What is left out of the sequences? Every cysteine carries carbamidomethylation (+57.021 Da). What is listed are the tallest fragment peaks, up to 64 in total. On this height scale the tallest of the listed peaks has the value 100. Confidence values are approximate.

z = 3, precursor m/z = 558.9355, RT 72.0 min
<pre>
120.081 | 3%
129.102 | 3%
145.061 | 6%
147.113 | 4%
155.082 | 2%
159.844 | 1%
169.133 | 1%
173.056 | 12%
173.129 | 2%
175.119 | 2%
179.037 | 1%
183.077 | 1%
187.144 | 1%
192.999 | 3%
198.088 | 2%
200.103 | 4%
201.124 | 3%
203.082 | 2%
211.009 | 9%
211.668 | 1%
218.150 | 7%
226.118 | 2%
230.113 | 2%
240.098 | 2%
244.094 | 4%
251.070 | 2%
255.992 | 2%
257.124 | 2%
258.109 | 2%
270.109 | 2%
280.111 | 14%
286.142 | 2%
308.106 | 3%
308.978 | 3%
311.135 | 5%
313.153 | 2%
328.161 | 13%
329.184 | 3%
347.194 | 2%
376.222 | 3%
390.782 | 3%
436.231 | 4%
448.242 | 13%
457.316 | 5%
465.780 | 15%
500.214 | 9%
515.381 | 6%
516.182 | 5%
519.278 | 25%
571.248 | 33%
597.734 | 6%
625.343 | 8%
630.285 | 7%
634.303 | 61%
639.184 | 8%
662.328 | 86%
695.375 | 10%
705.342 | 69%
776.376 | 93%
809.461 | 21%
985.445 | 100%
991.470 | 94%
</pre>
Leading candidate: [Carbamyl]-EAQQALGSAAADATEAK [85%]
Formula: C67H111N21O29
Calculated monoisotopic mass: 1673.7857 Da
Error: -0.6 ppm
Matched intensity: 56%
Precursor neutral mass: 1673.785 Da
Fragment assignments: y11 991.470 | y8 776.376 | y7 705.342 | y6 634.303 | b5 571.248 | y5 519.278 | y4 448.242 | int(AQQ) 328.161 | b1 173.056 | b4 500.214 | y2 218.150 | a1 145.061 | int(AQ) 200.103 | y1 147.113 | b2 244.094 | y1-H2O 129.102 | y3-H2O 329.184 | y2-NH3 201.124 | y3 347.194 | int(QQ) 257.124 | int(AAD) 258.109 | int(SAA) 230.113

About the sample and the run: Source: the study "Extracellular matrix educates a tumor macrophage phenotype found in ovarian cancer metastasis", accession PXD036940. Source organism: Homo sapiens. Experimental condition: clinical group: ovarian cancer metastasis; extract: ECM enrichment, urea solubilization, trypsin digest. Protease: trypsin. Mass spectrometer: Q Exactive.